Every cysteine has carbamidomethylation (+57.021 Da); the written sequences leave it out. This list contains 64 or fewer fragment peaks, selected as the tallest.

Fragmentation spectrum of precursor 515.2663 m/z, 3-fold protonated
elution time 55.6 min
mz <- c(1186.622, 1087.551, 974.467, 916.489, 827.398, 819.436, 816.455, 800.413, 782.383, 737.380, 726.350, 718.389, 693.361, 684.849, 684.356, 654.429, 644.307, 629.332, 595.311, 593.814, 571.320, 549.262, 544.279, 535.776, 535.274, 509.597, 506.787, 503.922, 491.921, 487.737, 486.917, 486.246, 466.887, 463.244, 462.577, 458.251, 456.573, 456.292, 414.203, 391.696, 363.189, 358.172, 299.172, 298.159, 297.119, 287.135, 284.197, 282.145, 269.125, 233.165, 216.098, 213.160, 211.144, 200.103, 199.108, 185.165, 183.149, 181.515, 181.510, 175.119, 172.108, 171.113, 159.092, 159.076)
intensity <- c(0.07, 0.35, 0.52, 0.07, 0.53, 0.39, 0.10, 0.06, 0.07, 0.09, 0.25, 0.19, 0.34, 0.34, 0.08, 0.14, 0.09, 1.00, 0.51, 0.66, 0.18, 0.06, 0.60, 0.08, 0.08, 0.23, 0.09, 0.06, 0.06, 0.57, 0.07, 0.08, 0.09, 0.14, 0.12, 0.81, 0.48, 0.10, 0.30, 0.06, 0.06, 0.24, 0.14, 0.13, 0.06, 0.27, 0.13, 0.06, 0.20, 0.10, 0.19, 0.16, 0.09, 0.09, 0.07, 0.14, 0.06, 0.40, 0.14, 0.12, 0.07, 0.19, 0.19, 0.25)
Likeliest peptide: ASQAVLFTMHPWR
Est. probability: 0.99
Not ruled out: none close
Mass error: +0.3 ppm
Matched intensity: 71%
Backbone bonds with an ion: 10 of 12
Measured neutral mass: 1542.777 Da
Residues whose order the peaks leave open: A1-S2, P11-W12
Annotation: 159.08 [b2+] | 159.09 [W immonium] | 171.11 [int(AV)] | 172.11 [int(QA-CO)] | 175.12 [y1+] | 185.17 [int(VL-CO)] | 200.10 [int(QA)] | 213.16 [int(VL)] | 216.10 [int(SQ)] | 269.13 [b3-H2O+] | 284.20 [int(AVL)] | 287.14 [b3+] | 298.16 [y4++] | 299.17 [int(QAV)] | 358.17 [b4+] | 414.20 [y6++] | 458.25 [y3+] | 462.58 [y11+++] | 487.74 [y7++] | 535.27 [y8-H2O++] | 535.78 [y8-H2O++ isotope] | 544.28 [y8++] | 593.81 [y9++] | 595.31 [y4+] | 629.33 [y10++] | 684.36 [y11-H2O++] | 684.85 [y11-NH3++] | 693.36 [y11++] | 726.35 [y5+] | 827.40 [y6+] | 974.47 [y7+] | 1087.55 [y8+] | 1186.62 [y9+]

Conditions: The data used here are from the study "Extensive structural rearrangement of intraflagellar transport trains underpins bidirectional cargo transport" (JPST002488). In terms of species, the sample is from Chlamydomonas reinhardtii. Sample conditions: strain: CC-4422 (dhc1b-3, mt+); genotype: dhc1b-3 temperature-sensitive dynein-2 heavy chain mutant; material: cilia; treatment: 34 °C for 10 hours, in situ DSSO cross-linking; medium: Tris-acetate-phosphate (TAP); extract: DSSO cross-linked peptides, size exclusion chromatography fraction; fraction: SEC B12. Peptides were produced with trypsin as the protease. What were the spectra measured on? Orbitrap Eclipse.